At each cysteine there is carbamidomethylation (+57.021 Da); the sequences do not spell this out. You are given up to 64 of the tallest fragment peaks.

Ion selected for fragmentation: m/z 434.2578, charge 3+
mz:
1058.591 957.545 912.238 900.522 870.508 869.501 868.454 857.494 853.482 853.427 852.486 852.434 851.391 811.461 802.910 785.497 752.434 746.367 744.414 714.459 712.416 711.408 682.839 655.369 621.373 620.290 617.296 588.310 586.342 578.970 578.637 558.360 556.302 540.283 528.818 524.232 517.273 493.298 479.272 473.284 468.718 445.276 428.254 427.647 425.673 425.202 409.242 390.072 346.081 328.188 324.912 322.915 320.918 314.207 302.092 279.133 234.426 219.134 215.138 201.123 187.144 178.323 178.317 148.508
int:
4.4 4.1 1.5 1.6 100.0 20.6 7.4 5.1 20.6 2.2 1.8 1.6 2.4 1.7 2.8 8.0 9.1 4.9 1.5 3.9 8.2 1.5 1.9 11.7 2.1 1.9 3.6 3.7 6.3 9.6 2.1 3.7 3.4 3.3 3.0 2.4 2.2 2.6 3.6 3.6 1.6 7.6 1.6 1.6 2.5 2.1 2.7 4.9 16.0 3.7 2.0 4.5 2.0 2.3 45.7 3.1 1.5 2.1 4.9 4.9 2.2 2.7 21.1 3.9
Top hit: ALDKLRADGTLK (70%) or AIDKLRADGTLK (20%)
Mass alone cannot separate the I and L versions.
Assignments for the leading candidate: 517.273 = z5; 588.310 = z6; 744.414 = z7; 857.494 = z8; 493.298 = z9^2; 428.254 = b4; 445.276 = c4; 558.360 = c5; 714.459 = c6; 785.497 = c7; 900.522 = c8; 957.545 = c9; 479.272 = c9^2; 1058.591 = c10; 586.342 = c11^2; 201.123 = y4-NH3^2

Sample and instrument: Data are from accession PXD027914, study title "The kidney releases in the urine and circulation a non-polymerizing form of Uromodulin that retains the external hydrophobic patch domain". Conditions of this sample: organism: Homo sapiens; method: Orbitrap Fusion Lumos, trypsin digest, EThcD. For digestion, trypsin was used. Fragmentation method: EThcD.